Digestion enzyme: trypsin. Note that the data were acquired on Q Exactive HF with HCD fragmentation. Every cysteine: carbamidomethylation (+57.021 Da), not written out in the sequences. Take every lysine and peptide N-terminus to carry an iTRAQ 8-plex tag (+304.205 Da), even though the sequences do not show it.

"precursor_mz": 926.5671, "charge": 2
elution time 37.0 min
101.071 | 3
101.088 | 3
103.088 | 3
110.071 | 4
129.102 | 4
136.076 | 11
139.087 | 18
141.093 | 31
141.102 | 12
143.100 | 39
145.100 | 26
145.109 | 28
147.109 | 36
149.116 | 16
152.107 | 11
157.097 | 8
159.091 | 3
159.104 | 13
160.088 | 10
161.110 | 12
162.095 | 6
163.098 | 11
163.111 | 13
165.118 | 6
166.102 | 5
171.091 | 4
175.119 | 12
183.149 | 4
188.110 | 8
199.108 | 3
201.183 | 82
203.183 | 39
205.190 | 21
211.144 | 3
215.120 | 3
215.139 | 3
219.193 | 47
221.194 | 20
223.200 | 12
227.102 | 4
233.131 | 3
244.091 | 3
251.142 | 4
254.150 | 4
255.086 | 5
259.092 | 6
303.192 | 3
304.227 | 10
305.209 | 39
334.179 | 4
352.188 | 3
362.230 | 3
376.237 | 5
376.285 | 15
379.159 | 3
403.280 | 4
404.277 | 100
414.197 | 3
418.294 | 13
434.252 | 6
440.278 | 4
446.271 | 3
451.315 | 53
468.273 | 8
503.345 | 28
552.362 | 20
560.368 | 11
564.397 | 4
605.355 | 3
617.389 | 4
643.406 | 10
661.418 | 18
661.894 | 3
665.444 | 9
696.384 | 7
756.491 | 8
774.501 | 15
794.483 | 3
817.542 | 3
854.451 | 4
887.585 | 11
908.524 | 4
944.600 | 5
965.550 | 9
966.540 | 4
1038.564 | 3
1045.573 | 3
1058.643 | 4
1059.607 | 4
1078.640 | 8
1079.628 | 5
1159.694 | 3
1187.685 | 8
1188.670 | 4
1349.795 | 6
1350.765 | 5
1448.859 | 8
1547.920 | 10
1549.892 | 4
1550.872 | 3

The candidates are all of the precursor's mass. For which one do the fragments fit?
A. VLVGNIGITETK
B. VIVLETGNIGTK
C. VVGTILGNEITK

C fits best. Count the b and y ions that match: 4 for A, 4 for B and 18 for C.

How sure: confident
Fragment matches: 404.277 (b(1)) | 451.315 (y(1)) | 305.209 (whole tag) | 503.345 (b(2)) | 552.362 (y(2)) | 661.418 (b(4)) | 376.285 (a(1)) | 774.501 (b(5)) | 887.585 (b(6)) | 560.368 (b(3)) | 643.406 (b(4)-H2O) | 665.444 (y(3)) | 965.550 (y(6)) | 1078.640 (y(7)) | 1187.685 (b(9)) | 756.491 (b(5)-H2O) | 1448.859 (y(11)) | 1349.795 (y(10)) | 944.600 (b(7)) | 908.524 (y(5)) | 1058.643 (b(8)) | 794.483 (y(4)) | 1159.694 (a(9)) | 414.197 (int(LGNE))